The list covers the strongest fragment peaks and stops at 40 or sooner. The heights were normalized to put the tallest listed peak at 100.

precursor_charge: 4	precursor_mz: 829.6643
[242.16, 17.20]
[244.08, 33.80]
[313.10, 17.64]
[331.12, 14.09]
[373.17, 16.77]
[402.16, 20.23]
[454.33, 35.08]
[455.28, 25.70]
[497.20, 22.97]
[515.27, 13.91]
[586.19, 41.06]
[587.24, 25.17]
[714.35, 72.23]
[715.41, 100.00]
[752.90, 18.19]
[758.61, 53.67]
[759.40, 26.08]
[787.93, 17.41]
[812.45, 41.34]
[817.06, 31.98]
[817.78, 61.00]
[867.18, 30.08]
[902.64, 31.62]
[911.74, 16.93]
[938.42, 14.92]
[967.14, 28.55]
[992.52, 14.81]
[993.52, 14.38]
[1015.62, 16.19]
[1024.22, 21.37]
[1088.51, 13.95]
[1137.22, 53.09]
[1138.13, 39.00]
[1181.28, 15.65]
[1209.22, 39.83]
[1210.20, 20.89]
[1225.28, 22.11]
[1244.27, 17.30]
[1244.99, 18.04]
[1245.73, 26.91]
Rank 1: MAQALALQAGSPEDGAPPRGSESTPDSLHKAPK isolated at M+1
Posterior probability: 20%
Next best: MAQALALQ(+0.98)AGSPEDGAPPRGSESTPDSLHKAPK (10%); other (70%)
Ions assigned under the best match: 244.08 is y2, 992.52 is y9, 902.64 is y17²⁺, 1024.22 is y20²⁺, 1088.51 is y21²⁺, 1137.22 is y22²⁺, 758.61 is y22³⁺, 1209.22 is y24²⁺, 1244.99 is y25²⁺, 331.12 is b3, 402.16 is b4, 515.27 is b5, 586.19 is b6, 313.10 is b3-H2O, 497.20 is b5-H2O or y9²⁺, 938.42 is b10-NH3 or y18²⁺

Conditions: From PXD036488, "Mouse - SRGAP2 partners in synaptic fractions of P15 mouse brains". The sample analysed here came from Mus musculus. Conditions of this sample: strain: Swiss; material: brain synaptic membrane fraction; time: postnatal day 15; extract: co-immunoprecipitation, on-bead tryptic digest. Peptides were produced with trypsin as the protease. Fragment spectra were generated by HCD and measured on Orbitrap Fusion. Fragments were measured at unit resolution, so match them within 0.5 m/z.